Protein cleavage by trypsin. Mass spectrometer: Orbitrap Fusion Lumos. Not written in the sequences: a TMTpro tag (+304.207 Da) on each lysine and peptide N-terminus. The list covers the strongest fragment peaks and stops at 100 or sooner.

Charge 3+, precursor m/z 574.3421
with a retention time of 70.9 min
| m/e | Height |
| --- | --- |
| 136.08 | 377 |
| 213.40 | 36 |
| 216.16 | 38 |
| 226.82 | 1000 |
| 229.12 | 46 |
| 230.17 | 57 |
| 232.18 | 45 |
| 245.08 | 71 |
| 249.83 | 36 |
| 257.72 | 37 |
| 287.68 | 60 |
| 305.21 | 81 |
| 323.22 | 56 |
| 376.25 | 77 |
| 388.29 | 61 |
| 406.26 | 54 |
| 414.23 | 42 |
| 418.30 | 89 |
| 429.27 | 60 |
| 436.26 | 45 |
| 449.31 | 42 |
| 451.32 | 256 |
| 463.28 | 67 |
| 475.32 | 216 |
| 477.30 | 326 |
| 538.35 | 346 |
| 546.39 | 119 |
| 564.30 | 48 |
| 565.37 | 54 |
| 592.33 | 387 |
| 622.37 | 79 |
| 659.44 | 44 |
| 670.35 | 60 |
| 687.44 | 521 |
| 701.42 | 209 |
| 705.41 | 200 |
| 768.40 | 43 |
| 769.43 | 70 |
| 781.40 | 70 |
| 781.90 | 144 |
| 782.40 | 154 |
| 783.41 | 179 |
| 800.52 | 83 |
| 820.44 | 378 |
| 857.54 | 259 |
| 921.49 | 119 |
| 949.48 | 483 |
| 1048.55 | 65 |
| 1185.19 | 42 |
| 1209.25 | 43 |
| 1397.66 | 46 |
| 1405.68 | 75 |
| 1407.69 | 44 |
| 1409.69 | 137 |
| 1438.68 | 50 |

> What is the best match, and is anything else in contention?
TAPLIGYYSK
P(correct): 0.99
Other possibilities: none

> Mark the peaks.
687.44	b4
136.08	imm. Y
538.35	y2
477.30	b2
857.54	b6
451.32	y1
701.42	y3
921.49	y5
800.52	b5
305.21	intact tag
406.26	b1
659.44	a4
449.31	a2

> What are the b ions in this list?
b1, b2, b4, b5 and b6.

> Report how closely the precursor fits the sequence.
The calculated m/z equals 574.3425; accordingly, the error equals -0.7 ppm.